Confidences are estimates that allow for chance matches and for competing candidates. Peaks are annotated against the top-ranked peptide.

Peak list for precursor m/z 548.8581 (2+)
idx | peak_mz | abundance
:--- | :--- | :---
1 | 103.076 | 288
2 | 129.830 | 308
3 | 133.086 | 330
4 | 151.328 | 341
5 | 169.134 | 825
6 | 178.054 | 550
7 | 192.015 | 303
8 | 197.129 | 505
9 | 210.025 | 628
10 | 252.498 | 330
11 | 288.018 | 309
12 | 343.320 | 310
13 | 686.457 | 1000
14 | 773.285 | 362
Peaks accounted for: {"y(6)": 686.46, "b(2)-H2O": 197.13}
Rank 1: LTPVLLLTAR - possible
Observed mass: 1095.702 Da

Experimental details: The protease used was trypsin. The mass spectrometer was Orbitrap Fusion. Fragment peaks have been charge-reduced to 1+ wherever their charge could be determined.